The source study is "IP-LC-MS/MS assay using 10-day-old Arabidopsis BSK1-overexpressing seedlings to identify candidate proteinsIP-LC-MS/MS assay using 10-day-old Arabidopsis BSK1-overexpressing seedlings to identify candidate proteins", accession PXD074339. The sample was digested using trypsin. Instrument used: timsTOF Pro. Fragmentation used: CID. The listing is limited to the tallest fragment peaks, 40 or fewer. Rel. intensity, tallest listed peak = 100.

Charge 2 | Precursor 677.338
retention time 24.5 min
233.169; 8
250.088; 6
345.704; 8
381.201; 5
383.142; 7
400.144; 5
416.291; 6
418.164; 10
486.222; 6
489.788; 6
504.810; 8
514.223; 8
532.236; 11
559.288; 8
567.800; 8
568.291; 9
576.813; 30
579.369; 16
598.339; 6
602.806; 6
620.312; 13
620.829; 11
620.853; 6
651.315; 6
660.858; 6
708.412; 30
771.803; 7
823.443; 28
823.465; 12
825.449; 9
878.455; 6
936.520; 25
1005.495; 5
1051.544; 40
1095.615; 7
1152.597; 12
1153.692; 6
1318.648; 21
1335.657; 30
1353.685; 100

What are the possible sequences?
1) NSTDIDEYKLR [near certain, 99%]

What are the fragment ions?
345.704 → y5-H2O 2+
400.144 → b4-H2O
416.291 → y3
418.164 → b4
514.223 → b5-NH3
567.800 → y9-H2O 2+
568.291 → y9-NH3 2+
576.813 → y9 2+
579.369 → y4
620.312 → y10 2+
708.412 → y5
823.443 → y6
936.520 → y7
1051.544 → y8
1152.597 → y9

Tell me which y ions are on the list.
y3, y4, y5, y6, y7, y8, y9 and y10.

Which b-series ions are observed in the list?
b4.

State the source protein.
Enhancer of polycomb-like protein (F4D11.180, O65537), residues 1471 to 1481; number of other genes with the same peptide: 5.